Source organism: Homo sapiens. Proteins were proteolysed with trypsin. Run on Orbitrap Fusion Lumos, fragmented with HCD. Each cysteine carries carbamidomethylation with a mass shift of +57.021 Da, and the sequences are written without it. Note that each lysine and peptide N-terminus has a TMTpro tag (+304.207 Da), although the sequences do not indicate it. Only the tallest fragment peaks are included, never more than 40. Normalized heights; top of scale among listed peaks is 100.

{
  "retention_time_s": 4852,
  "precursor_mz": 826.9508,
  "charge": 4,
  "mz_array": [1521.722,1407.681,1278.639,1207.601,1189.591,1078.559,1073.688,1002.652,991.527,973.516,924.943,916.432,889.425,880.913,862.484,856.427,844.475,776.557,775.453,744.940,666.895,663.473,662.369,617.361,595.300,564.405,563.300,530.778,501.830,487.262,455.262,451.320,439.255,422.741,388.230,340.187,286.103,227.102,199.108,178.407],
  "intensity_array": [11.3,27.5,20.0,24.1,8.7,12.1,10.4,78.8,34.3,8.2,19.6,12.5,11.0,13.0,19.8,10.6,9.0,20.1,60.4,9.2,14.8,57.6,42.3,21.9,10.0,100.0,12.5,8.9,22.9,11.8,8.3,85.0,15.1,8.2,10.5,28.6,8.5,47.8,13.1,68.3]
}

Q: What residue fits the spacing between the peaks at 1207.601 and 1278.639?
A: Gap 71.038: alanine (A), residue mass 71.037.

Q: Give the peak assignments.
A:
451.320  y1
564.405  y2
663.473  y3
776.557  y4
1002.652  y6
501.830  y6++
1073.688  y7
563.300  b2
662.369  b3
775.453  b4
862.484  b5
991.527  b6
1078.559  b7
1207.601  b8
1278.639  b9
1407.681  b10
1521.722  b11
844.475  b5-H2O
973.516  b6-H2O
1189.591  b8-H2O
199.108  int. PE-CO
227.102  int. PE
340.187  int. PEI
439.255  int. PEIV

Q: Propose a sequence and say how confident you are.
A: {"EEVLSESEAENQQAGAAALAPEIVIK": "almost certain"}

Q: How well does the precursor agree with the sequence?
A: The deviation from the calculated m/z of 826.9497 is +1.4 ppm.

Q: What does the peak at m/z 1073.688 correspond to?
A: You are looking at y7 at m/z 1073.688, which corresponds to the last 7 residues (APEIVIK), charge 1+.